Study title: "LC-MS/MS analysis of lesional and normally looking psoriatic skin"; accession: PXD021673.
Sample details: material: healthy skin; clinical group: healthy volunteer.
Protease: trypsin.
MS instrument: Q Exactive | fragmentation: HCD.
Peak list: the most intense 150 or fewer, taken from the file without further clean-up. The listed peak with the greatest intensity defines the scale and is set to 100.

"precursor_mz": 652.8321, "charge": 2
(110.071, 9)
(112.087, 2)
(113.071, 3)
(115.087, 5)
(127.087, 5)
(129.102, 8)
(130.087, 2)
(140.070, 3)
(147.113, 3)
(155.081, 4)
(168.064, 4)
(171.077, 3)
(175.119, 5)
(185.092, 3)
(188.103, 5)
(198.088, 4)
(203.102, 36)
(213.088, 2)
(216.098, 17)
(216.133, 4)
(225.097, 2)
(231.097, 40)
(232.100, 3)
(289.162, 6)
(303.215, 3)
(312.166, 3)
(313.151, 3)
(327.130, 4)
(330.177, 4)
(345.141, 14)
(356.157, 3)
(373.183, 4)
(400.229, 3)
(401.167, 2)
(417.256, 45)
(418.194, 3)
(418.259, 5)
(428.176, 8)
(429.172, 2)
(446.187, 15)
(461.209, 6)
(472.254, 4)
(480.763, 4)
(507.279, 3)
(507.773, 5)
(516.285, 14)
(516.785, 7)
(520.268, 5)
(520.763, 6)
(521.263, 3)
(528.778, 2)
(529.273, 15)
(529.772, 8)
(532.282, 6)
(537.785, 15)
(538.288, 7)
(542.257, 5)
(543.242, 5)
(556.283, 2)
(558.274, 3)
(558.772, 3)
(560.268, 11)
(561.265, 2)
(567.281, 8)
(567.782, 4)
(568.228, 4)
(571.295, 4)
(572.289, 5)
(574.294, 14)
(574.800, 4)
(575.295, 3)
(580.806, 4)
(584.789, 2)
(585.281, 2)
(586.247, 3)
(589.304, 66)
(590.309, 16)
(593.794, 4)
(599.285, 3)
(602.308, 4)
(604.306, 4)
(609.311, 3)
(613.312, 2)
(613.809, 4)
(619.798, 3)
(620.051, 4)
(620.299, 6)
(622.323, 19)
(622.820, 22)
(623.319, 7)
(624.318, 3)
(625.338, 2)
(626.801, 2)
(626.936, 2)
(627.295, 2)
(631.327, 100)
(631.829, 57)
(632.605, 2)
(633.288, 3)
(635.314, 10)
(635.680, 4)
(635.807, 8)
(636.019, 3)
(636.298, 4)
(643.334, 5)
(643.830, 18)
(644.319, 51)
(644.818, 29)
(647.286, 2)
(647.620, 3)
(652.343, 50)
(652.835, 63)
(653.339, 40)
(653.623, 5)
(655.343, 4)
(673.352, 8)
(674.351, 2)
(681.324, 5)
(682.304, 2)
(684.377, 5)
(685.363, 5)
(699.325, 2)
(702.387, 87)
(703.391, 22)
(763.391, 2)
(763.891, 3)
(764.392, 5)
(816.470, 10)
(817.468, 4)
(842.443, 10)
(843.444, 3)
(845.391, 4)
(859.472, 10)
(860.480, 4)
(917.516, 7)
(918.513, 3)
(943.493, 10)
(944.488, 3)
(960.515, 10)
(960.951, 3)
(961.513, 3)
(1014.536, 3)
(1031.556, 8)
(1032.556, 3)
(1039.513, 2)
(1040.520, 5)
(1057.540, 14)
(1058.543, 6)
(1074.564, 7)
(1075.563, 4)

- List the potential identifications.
  1. TENTR(+0.98)LGDNRK: high

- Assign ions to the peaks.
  [(112.09, "immonium R-NH3"), (129.10, "y1-H2O"), (130.09, "y1-NH3"), (147.11, "y1"), (188.10, "int(NT-CO)"), (198.09, "int(NT-H2O)"), (203.10, "a2"), (213.09, "b2-H2O"), (216.10, "int(NT)"), (231.10, "b2"), (232.10, "b2 M+1"), (303.22, "y2"), (327.13, "b3-H2O"), (345.14, "b3"), (373.18, "int(NTR(+0.98))"), (400.23, "y3-NH3"), (417.26, "y3"), (418.19, "a4"), (418.26, "y3 M+1"), (428.18, "b4-H2O"), (446.19, "b4"), (472.25, "y8-NH3++"), (480.76, "y8++"), (528.78, "y9-H2O++"), (529.27, "y9-NH3++"), (529.77, "y9-NH3++ M+1"), (532.28, "y4"), (537.79, "y9++"), (538.29, "y9++ M+1"), (571.30, "y5-H2O"), (586.25, "b5-NH3"), (589.30, "y5"), (590.31, "y5 M+1"), (593.79, "y10-NH3++"), (602.31, "y10++"), (643.83, "precursor-H2O++"), (644.32, "precursor-NH3++"), (644.82, "precursor-NH3++ M+1"), (684.38, "y6-H2O"), (685.36, "y6-NH3"), (699.33, "b6-NH3"), (702.39, "y6"), (703.39, "y6 M+1"), (842.44, "y7-NH3"), (843.44, "y7-NH3 M+1"), (859.47, "y7"), (860.48, "y7 M+1"), (943.49, "y8-NH3"), (944.49, "y8-NH3 M+1"), (960.52, "y8"), (961.51, "y8 M+1"), (1057.54, "y9-NH3"), (1058.54, "y9-NH3 M+1"), (1074.56, "y9"), (1075.56, "y9 M+1")]

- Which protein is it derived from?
  Filaggrin (FLG, P20930), residues 188 to 198.

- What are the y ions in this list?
  y1, y2, y3, y4, y5, y6, y7, y8, y9 and y10.

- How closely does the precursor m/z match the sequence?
  From the calculated m/z, 652.8313, an error of +1.2 ppm follows.